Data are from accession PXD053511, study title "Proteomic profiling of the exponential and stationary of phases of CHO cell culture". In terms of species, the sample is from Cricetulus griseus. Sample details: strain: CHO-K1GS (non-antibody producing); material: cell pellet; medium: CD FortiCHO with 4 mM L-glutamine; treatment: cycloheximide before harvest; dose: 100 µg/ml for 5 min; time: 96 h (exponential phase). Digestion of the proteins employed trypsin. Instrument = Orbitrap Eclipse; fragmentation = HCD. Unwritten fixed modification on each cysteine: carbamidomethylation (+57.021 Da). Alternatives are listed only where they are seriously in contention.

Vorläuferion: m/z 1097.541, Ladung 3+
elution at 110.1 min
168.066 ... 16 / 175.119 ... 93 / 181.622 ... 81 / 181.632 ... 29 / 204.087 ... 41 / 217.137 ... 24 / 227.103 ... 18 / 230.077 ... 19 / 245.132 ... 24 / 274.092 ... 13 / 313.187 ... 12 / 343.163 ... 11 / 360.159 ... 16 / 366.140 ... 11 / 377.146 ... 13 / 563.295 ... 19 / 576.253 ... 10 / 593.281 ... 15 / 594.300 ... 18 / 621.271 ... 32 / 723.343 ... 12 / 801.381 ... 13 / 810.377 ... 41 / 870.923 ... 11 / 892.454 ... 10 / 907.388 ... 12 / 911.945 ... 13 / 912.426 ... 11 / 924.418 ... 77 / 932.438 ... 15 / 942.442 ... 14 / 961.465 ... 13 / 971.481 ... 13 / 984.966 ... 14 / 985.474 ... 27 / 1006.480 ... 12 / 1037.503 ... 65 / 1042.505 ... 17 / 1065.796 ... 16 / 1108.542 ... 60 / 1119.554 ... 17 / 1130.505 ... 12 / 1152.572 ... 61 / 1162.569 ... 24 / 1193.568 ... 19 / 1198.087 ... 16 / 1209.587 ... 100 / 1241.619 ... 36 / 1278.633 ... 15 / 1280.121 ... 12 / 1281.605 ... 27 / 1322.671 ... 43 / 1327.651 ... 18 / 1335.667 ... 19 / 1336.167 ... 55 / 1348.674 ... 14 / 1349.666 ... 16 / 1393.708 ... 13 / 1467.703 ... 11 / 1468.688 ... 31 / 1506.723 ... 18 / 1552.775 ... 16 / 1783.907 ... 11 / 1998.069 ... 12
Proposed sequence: MLDNFPTNLHPMSQLSAAITALNSESNFAR 0.90
Theoretical neutral mass: 3289.5860 Da
Matched intensity: 51%
Cleavages seen: 13 of 29
Observed mass: 3289.601 Da
What each peak is: y1 at 175.119, y5 at 594.300, y6 at 723.343, y7 at 810.377, y8 at 924.418, y9 at 1037.503, y10 at 1108.542, y11 at 1209.587, y12 at 1322.671, y13 at 1393.708, y25++ at 1335.667, b2 at 245.132, b3 at 360.159, b5 at 621.271, b18++ at 984.966, y8-NH3 at 907.388, y24-NH3++ at 1278.633, a2 at 217.137, int. DN at 230.077, int. LDN at 343.163, int. DNF at 377.146, int. PTNLH at 563.295, b18++ isotope at 985.474, y25++ isotope at 1336.167